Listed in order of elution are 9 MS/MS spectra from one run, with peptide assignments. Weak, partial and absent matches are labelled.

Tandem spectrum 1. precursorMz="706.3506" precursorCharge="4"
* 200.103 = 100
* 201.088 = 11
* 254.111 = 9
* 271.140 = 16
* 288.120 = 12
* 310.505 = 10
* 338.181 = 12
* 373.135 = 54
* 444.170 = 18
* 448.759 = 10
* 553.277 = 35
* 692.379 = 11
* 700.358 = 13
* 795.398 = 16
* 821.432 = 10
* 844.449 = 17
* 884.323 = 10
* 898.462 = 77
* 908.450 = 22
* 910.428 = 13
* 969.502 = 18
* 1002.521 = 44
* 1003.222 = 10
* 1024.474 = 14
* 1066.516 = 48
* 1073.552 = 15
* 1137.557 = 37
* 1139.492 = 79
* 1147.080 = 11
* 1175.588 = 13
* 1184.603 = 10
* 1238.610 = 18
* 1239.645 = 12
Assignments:
m/z 200.103: b2
m/z 1066.516: y9
m/z 1002.521: y18-H2O++
m/z 1137.557: y10
m/z 553.277: b11-NH3++
m/z 908.450: y7
m/z 1238.610: y11
m/z 844.449: y7-CH4SO
m/z 271.140: b3
m/z 910.428: y16-NH3++
m/z 338.181: y5-NH3++
m/z 288.120: internal ETG
m/z 201.088: internal AE
m/z 692.379: y5
m/z 821.432: y6
m/z 254.111: b3-NH3
Hits: {"AQAETGEIKGHYLNATAGTSEEM(ox)IKR via the M+1 peak": "80%", "AQAETGEIKGHYLN(deam)ATAGTSEEM(ox)IKR": "10%"}
The extra dalton could be deamidation or an isotope peak.

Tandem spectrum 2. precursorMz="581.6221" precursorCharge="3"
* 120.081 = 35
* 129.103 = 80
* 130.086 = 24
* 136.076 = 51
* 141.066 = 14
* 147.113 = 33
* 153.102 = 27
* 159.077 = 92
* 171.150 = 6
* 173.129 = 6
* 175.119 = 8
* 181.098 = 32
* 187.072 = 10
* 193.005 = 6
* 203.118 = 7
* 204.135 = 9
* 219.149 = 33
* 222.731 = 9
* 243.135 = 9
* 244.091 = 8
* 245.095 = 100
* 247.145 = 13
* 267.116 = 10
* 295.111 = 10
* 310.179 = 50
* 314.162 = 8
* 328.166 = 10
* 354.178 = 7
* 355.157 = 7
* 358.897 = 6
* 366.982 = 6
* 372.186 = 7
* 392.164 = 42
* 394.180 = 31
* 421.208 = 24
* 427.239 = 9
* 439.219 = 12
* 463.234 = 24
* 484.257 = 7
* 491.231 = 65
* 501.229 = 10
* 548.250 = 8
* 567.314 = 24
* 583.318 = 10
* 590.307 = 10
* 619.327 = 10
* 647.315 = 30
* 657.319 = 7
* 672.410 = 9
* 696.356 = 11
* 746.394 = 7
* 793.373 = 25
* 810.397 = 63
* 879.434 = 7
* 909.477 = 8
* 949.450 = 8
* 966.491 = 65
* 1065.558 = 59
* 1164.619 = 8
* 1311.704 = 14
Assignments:
m/z 245.095: internal PM(ox)
m/z 159.077: a2
m/z 129.103: y1-H2O
m/z 491.231: internal PM(ox)FV
m/z 966.491: y8
m/z 810.397: y6
m/z 1065.558: y9
m/z 136.076: immonium Y
m/z 310.179: y2
m/z 392.164: internal PM(ox)F
m/z 120.081: immonium F
m/z 147.113: y1
m/z 219.149: internal FV-CO
m/z 394.180: internal M(ox)FV
m/z 793.373: y6-NH3
m/z 567.314: y4
m/z 130.086: y1-NH3
m/z 421.208: y3-H2O
m/z 1311.704: y11
m/z 247.145: internal FV
m/z 439.219: y3
m/z 696.356: y5
m/z 187.072: b2
m/z 501.229: internal NEKE
m/z 267.116: internal M(ox)F-CO
m/z 295.111: internal M(ox)F
m/z 1164.619: y10
m/z 909.477: y7
m/z 354.178: internal NEK-H2O
m/z 372.186: internal NEK
Hits: {"DAPM(ox)FVVGVNEKEYK via the M+1 peak": "99%"}

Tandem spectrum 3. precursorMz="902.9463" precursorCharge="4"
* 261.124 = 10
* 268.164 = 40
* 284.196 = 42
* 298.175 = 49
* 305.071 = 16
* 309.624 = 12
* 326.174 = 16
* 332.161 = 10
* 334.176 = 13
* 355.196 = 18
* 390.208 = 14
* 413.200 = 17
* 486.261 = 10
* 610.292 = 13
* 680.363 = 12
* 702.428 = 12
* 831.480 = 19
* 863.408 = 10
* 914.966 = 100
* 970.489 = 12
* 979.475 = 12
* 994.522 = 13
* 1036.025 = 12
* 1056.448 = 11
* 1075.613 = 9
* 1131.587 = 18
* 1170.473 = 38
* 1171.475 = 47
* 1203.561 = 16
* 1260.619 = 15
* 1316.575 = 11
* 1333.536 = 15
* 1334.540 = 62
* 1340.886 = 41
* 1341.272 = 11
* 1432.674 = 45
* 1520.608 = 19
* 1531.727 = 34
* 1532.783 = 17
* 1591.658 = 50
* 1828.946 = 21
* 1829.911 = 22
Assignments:
m/z 914.966: y16++
m/z 298.175: internal SPL
m/z 1432.674: y12
m/z 268.164: internal PAV
m/z 1531.727: y13
m/z 1828.946: y16
m/z 831.480: y7
m/z 355.196: internal PAVS
m/z 1131.587: y9
m/z 413.200: internal SPLD
m/z 1203.561: y21++
m/z 1260.619: y10
m/z 994.522: y8
m/z 334.176: b3
m/z 1036.025: y18++
m/z 979.475: y17++
m/z 702.428: y6
m/z 970.489: y17-H2O++
m/z 332.161: internal YPA
Hits: {"GIYPAVSPLDSTSTM(ox)LQ(deam)PSIVGDEHYETAQRVK via the M+2 peak": "90%"}

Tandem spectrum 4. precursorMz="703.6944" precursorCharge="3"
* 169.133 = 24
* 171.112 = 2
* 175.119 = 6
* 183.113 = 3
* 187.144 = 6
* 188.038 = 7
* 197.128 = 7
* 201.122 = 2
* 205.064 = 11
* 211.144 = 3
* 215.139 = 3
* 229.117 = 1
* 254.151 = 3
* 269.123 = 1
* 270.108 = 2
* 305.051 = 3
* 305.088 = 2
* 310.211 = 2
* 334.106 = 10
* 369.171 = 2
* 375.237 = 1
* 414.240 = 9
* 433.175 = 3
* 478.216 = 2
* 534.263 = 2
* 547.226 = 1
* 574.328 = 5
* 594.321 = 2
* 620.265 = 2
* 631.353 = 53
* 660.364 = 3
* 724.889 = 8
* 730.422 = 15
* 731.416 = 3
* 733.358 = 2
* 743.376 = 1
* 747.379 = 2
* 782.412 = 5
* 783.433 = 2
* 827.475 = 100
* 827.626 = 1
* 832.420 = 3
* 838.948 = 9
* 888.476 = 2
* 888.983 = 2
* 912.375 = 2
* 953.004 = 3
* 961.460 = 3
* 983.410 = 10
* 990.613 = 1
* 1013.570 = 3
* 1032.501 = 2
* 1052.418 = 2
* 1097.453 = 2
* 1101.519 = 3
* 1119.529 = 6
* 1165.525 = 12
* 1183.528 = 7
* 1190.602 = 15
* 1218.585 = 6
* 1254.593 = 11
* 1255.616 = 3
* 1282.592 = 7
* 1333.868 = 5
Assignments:
m/z 827.475: y9
m/z 631.353: y7
m/z 169.133: internal VP-CO
m/z 730.422: y8
m/z 1165.525: b12-H2O
m/z 205.064: b2
m/z 1254.593: a13
m/z 983.410: b10
m/z 334.106: b3
m/z 838.948: y18++
m/z 414.240: y9++
m/z 197.128: internal VP
m/z 1183.528: b12
m/z 1282.592: b13
m/z 1119.529: b12-CH4SO
m/z 187.144: internal TL-CO
m/z 175.119: y1
m/z 574.328: y6
m/z 782.412: y17++
m/z 433.175: b4
m/z 953.004: y20++
m/z 183.113: internal LS-H2O
m/z 215.139: internal TL
m/z 254.151: internal PVG
m/z 1013.570: y11
m/z 1032.501: b11-CH4SO
m/z 888.983: y19++ isotope
m/z 912.375: b9
m/z 270.108: b3-CH4SO
m/z 888.476: y19++
m/z 201.122: internal LS
m/z 171.112: internal LG
m/z 229.117: internal EV
Hits: {"GM(ox)EVIDTGAALSVPVGGATLGR with a sodium ion in place of a proton (+21.982 Da); the site is not settled": "90%"}

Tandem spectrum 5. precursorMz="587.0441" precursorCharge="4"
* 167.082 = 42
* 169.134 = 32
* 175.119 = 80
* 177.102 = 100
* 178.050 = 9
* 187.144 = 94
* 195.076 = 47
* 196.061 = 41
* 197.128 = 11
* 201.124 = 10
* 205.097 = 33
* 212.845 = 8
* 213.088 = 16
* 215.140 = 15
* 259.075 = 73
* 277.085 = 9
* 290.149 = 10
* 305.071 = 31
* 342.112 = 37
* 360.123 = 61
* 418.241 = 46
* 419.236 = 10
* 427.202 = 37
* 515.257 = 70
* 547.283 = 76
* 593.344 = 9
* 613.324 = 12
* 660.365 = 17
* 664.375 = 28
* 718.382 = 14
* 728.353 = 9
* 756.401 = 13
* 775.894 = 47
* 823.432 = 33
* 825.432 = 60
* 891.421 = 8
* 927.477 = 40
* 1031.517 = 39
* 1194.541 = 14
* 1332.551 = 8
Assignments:
m/z 177.102: internal GF-CO
m/z 187.144: internal TL-CO
m/z 175.119: y1
m/z 547.283: y4
m/z 259.075: b2-H2O
m/z 360.123: b3-H2O
m/z 825.432: y13++
m/z 775.894: y12++
m/z 418.241: y3
m/z 927.477: y15++
m/z 823.432: y6
m/z 205.097: internal GF
m/z 660.365: y5
m/z 213.088: b2-CH4SO
m/z 215.140: internal TL
m/z 718.382: y11++
m/z 197.128: internal TL-H2O
m/z 290.149: y2
m/z 277.085: b2
Hits: {"EM(ox)TLGFVDLLRDDYIEKDR via the M+1 peak": "99%"}

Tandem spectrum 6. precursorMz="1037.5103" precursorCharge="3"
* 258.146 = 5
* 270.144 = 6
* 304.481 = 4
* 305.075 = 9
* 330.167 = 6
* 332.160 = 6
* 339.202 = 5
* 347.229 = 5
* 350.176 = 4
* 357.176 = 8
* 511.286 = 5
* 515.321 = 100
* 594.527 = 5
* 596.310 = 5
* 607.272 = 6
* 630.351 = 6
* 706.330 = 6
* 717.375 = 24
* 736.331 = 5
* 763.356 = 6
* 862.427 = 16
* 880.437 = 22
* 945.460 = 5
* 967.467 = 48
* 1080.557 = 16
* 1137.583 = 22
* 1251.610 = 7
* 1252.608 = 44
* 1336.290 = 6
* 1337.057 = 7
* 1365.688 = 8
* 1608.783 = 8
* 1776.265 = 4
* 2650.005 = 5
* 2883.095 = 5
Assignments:
m/z 515.321: y5
m/z 967.467: y9
m/z 1252.608: y12
m/z 717.375: y7
m/z 1137.583: y11
m/z 880.437: y8
m/z 862.427: b8
m/z 1080.557: y10
m/z 1608.783: y16
m/z 1365.688: y13
m/z 357.176: internal VEQ
m/z 763.356: b7
m/z 270.144: internal PAT
m/z 706.330: b6
m/z 332.160: b3-H2O
m/z 607.272: b5
m/z 630.351: y6
m/z 330.167: internal TVE
m/z 258.146: internal GVT
m/z 945.460: b9-H2O
m/z 347.229: y3
m/z 350.176: b3
Hits: {"YSVEQVGVTVEFYGGELN(deam)GLSYSDPATVK via the M+1 peak": "90%"}

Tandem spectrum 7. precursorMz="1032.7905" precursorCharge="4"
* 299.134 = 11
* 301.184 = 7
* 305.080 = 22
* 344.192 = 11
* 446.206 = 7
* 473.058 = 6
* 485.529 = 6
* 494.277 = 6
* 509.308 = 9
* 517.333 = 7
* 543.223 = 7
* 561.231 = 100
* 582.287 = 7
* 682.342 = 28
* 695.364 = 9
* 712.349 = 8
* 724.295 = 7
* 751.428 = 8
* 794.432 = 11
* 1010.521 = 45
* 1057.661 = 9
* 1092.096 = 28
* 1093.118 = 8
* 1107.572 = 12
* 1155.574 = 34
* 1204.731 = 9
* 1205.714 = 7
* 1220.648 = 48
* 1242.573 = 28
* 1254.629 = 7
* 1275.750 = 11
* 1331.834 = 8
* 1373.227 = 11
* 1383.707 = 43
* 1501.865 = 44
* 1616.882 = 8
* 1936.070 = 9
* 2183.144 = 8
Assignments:
m/z 561.231: internal PGGSFD
m/z 1220.648: b13
m/z 1010.521: b11
m/z 1501.865: y13
m/z 1383.707: b14
m/z 1092.096: y20++
m/z 1107.572: b12
m/z 794.432: b9
m/z 299.134: internal PGGS
m/z 1275.750: y11
m/z 1204.731: y10
m/z 1057.661: y9
m/z 751.428: y13++
m/z 1616.882: y14
m/z 517.333: y4
Hits: {"VAGGPLGEITDPLYPGGSFDPLGLADDPEAFAELKVKEIK via the M+2 peak": "90%"}

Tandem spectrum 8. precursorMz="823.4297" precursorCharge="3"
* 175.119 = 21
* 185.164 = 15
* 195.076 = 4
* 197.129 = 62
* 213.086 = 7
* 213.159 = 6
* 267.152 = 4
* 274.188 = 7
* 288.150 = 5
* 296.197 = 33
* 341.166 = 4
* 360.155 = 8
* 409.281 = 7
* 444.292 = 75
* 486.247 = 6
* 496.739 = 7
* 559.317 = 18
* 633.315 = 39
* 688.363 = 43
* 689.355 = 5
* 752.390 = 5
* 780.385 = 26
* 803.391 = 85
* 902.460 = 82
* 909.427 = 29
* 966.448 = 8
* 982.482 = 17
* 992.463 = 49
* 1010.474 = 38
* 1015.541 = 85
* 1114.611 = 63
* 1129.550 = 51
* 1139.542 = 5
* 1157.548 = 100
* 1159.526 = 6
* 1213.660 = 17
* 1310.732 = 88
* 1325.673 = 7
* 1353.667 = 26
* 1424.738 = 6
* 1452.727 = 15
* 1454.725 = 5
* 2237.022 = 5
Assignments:
m/z 1157.548: b9
m/z 1310.732: y12
m/z 803.391: y7
m/z 1015.541: y9
m/z 902.460: y8
m/z 444.292: y4
m/z 1114.611: y10
m/z 197.129: internal PV
m/z 1129.550: a9
m/z 992.463: b8-H2O
m/z 688.363: y6
m/z 633.315: b5
m/z 1010.474: b8
m/z 296.197: internal PVV
m/z 909.427: b7
m/z 1353.667: b11
m/z 780.385: b6
m/z 175.119: y1
m/z 559.317: y5
m/z 982.482: a8
m/z 1452.727: b12
m/z 185.164: internal VL-CO
m/z 409.281: internal PVVL
m/z 274.188: y2
m/z 496.739: b8-H2O++
m/z 1325.673: a11
m/z 213.159: internal VL
m/z 1424.738: a12
m/z 486.247: b4
m/z 1139.542: b9-H2O
m/z 288.150: b2
m/z 752.390: a6
Hits: {"RMPTFFETFPVVLVDEDGIVR via the M+1 peak": "99%"}

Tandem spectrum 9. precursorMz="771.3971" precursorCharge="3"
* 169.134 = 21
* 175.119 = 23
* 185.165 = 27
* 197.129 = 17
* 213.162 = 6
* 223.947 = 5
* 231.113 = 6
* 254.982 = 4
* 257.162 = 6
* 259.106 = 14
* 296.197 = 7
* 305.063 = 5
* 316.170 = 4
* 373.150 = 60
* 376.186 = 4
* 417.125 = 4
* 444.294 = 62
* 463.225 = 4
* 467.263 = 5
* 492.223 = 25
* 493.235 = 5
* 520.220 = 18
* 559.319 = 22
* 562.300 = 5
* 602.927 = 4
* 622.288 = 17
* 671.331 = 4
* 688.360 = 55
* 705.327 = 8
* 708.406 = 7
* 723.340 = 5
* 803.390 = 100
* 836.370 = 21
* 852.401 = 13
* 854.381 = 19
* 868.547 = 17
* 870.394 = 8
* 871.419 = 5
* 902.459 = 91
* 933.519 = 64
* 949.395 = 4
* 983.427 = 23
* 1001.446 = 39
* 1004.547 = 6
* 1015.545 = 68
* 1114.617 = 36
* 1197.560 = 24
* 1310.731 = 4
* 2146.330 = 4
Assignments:
m/z 803.390: y7
m/z 902.459: y8
m/z 1015.545: y9
m/z 444.294: y4
m/z 688.360: y6
m/z 1001.446: b8
m/z 1114.617: y10
m/z 185.165: internal VL-CO
m/z 1197.560: b10
m/z 983.427: b8-H2O
m/z 175.119: y1
m/z 559.319: y5
m/z 169.134: internal PV-CO
m/z 836.370: b7-H2O
m/z 854.381: b7
m/z 622.288: internal PTFFE
m/z 197.129: internal PV
m/z 296.197: internal PVV
m/z 257.162: y2-NH3
m/z 213.162: internal VL
m/z 723.340: internal PTFFET
m/z 671.331: y6-NH3
m/z 1310.731: y12
m/z 417.125: internal DEDG
Hits: {"MPTFFETFPVVLVDEDGIVR via the M+1 peak": "99%"}

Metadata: Protease for the digest: trypsin. Fragment spectra were generated by HCD and measured on Q Exactive HF.